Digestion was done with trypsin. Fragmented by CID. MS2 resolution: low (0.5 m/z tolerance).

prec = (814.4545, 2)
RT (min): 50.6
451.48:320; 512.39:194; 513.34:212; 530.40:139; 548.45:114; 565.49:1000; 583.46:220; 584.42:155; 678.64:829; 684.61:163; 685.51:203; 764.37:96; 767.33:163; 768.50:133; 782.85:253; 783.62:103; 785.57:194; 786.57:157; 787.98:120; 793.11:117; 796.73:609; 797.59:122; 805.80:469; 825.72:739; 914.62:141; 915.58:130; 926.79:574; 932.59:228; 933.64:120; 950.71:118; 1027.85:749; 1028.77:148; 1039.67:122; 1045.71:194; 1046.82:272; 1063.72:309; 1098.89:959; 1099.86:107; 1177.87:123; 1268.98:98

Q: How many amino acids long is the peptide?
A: Length: 13 residues.

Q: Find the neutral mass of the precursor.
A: Mass (neutral) 1626.894 Da, computed as (m/z − 1.00728) × 2.

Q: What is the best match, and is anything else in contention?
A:
#1 SGNTGIATTFINK(tmtpro) | 0.99

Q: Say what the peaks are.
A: 565.49 is y2 | 1098.89 is y7 | 678.64 is y3 | 1027.85 is y6 | 825.72 is y4 | 926.79 is y5 | 805.80 is p-H2O²⁺ | 451.48 is y1 | 1063.72 is b11 | 932.59 is b10-H2O | 583.46 is b7-H2O | 513.34 is b6-NH3 | 685.51 is b8-NH3 | 1045.71 is b11-H2O | 512.39 is b6-H2O | 785.57 is b9-H2O | 684.61 is b8-H2O | 1028.77 is y6 13C | 530.40 is b6 | 1177.87 is b12 | 950.71 is b10 | 548.45 is y2-NH3 | 1099.86 is y7 13C | 1268.98 is y9

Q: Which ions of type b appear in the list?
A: b6, b10, b11 and b12.

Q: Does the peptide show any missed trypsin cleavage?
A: No, none.

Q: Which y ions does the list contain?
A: y1, y2, y3, y4, y5, y6, y7 and y9.

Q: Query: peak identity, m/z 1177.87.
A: The peak at m/z 1177.87 belongs to b12, i.e. the first 12 residues (SGNTGIATTFIN), charge 1+.